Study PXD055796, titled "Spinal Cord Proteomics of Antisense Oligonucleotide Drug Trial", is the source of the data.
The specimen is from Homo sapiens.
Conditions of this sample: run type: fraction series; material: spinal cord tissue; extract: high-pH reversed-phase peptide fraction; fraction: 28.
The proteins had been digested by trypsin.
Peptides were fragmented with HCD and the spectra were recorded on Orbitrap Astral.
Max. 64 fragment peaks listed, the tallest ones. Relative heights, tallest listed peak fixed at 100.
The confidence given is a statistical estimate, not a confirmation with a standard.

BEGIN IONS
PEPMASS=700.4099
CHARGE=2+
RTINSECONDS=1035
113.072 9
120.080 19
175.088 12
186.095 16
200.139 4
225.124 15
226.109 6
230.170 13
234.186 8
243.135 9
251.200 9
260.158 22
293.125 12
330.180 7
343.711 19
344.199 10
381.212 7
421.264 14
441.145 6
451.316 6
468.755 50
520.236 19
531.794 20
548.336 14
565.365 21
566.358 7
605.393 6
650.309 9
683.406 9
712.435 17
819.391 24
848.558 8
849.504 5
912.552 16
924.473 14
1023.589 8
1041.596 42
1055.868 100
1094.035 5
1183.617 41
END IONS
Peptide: [+304.2071]-FLFLSEVLQ (confidence 99%)
Modified residues: a TMTpro tag on the N-terminus
Protein: Disco-interacting protein 2 homolog C (DIP2C, Q9Y2E4)
Residues: 969-977
Species: Homo sapiens
Measured neutral mass: 1398.805 Da
Termini: one end was not made by the enzyme
Order not shown by the fragments: F1-L2, L4-S5, L8-Q9
Ions assigned: 260.158 y2 | 565.365 b2 | 712.435 b3 | 912.552 b5 | 1041.596 b6 | 243.135 y2-17 | 1023.589 b6-18 | 120.080 imm. F